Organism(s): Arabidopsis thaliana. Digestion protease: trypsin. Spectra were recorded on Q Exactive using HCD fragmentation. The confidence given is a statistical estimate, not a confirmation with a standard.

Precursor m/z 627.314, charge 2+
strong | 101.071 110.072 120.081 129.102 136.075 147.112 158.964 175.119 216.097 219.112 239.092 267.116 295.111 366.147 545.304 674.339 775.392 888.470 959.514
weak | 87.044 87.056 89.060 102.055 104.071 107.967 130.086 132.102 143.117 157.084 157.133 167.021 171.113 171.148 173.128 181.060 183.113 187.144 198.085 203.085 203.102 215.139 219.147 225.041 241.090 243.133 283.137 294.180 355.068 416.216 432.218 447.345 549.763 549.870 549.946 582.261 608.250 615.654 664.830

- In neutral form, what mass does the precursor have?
  A neutral mass of 1252.613 Da follows from (m/z − 1.00728) × 2.

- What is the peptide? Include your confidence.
  - YMALTELQER [very high, 99%]

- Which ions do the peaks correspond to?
  y(1) +R: 175.12
y(3) +QE: 432.22
y(4) +L: 545.30
y(5) +E: 674.34
y(6) +T: 775.39
y(7) +L: 888.47
y(8) +A: 959.51
b(2) +YM: 295.11
b(3) +A: 366.15
a(2): 267.12
int LT-CO: 187.14
int MA: 203.09
int LT: 215.14
int EL: 243.13
Q immonium: 101.07
E immonium: 102.06
Y immonium: 136.08

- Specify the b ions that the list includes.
  b2 and b3.

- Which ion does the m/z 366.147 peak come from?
  m/z 366.147 corresponds to b(3), i.e. the first 3 residues (YMA), charge 1+.

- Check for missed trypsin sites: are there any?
  Missed cleavages: none.